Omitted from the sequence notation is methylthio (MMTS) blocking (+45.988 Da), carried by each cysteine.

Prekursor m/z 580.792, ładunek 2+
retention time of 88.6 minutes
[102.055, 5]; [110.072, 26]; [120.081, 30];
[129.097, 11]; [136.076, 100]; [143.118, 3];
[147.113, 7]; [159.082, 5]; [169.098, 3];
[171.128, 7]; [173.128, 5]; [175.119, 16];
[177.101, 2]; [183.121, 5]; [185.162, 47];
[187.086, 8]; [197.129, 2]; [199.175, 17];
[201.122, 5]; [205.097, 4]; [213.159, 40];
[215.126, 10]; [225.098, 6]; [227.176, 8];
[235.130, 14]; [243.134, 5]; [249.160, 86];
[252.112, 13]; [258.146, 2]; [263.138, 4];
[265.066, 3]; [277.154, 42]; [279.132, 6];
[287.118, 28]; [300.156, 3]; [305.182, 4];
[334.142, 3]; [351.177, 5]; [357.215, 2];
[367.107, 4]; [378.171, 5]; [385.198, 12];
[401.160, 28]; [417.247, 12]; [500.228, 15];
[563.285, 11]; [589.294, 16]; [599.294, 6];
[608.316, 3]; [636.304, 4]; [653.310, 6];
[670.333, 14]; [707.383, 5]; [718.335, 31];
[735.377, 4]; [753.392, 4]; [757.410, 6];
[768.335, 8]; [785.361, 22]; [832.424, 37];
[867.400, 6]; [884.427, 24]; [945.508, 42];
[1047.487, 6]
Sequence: IYVDAVVNHM
Assignment confidence: very high
Formula: C52H81N13O15S
Monoisotopic mass: 1159.5696 Da
Precursor neutral mass: 1159.569 Da
Specificity: one end was not made by the enzyme
Marked peaks: 136.076 immonium Y, 249.160 a2, 277.154 b2, 287.118 y2, 401.160 y3, 110.072 immonium H, 884.427 y8, 785.361 y7, 500.228 y4, 670.333 y6, 768.335 y7-17, 867.400 y8-17, 1047.487 y9, 653.310 y6-17, 599.294 y5, 351.177 internal-VNH, 263.138 internal-YV, 300.156 y5^2+

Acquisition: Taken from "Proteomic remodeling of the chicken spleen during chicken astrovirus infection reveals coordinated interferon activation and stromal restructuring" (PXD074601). Sample source (organism): Gallus gallus. Recorded for this sample: strain: specific-pathogen-free White Leghorn; material: spleen; time: 4 days post-infection. Protease for the digest: trypsin. Analysis was carried out on Q Exactive.